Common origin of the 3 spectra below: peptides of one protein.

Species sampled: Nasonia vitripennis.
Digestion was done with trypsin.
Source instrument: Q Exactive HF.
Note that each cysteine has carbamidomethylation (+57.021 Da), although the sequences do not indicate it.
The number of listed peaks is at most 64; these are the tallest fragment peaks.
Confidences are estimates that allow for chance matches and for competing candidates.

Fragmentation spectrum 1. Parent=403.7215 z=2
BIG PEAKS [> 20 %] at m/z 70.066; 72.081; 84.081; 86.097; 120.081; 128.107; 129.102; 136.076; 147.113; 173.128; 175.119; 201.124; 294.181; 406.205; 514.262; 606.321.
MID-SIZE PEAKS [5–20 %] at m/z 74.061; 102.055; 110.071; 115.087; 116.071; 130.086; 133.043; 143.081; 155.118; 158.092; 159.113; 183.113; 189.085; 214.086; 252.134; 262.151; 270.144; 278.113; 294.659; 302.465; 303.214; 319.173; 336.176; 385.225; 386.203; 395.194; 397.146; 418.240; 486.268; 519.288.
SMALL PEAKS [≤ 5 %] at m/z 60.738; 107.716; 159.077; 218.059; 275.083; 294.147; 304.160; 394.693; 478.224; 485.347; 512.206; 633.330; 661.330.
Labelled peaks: 72.081 [immonium V], 74.061 [immonium T], 86.097 [immonium L/I], 158.092 [y1-17], 173.128 [a2], 175.119 [y1], 183.113 [b2-18], 201.124 [b2], 262.151 [y2], 270.144 [b3-18], 294.659 [y6-18^2+], 319.173 [y3], 406.205 [y4], 519.288 [y5], 606.321 [y6]
Best match: VTSISGSR
How sure: firm, 99%
Other candidates: nothing close

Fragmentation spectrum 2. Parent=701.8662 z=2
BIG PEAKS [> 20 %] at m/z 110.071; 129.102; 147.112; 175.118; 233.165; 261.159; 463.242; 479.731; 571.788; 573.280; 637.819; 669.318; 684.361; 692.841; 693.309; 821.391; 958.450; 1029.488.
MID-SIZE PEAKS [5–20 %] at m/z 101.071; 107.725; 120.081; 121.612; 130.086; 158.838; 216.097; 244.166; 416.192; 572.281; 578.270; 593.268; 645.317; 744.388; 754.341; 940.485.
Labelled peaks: 110.071 [immonium H], 120.081 [immonium F], 129.102 [y1-18], 130.086 [y1-17], 147.112 [y1], 233.165 [a2], 261.159 [b2], 463.242 [y3], 479.731 [y7^2+], 571.788 [y9^2+], 578.270 [y4], 645.317 [y10^2+], 821.391 [y6], 940.485 [b8], 958.450 [y7], 1029.488 [y8]
Best match: LFIAHKDDCRK
How sure: firm, 99%
Other candidates: nothing close

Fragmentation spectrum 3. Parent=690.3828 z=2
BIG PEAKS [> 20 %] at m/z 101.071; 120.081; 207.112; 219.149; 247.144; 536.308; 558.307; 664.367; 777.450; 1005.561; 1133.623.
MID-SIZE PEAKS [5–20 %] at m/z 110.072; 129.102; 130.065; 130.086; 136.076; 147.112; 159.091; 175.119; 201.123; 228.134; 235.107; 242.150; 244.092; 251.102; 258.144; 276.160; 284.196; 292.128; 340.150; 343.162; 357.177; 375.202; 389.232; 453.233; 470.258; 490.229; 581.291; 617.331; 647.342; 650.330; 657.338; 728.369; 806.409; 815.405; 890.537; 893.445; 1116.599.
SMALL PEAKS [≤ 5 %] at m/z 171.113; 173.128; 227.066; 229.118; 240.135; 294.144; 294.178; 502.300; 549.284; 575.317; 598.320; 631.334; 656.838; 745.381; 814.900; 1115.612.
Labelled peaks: 101.071 [immonium Q], 120.081 [immonium F], 129.102 [y1-18], 130.086 [y1-17], 147.112 [y1], 201.123 [int(DI-28)], 219.149 [a2], 228.134 [int(VQ)], 229.118 [int(DI)], 242.150 [int(LQ)], 244.092 [int(QD)], 247.144 [b2], 258.144 [y2-18], 276.160 [y2], 343.162 [int(VQD)], 357.177 [int(QDI)], 375.202 [b3], 389.232 [y6^2+], 470.258 [int(QDIL)], 490.229 [b4], 502.300 [int(ILQF)], 536.308 [y4], 558.307 [y9-18^2+], 647.342 [y5-17], 664.367 [y5], 777.450 [y6], 890.537 [y7], 1005.561 [y8], 1115.612 [y9-18], 1116.599 [y9-17], 1133.623 [y9]
Best match: FVQDILQFIEK
How sure: firm, 99%
Other candidates: nothing close

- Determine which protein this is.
  Chitinase (A0A7M7QHC3).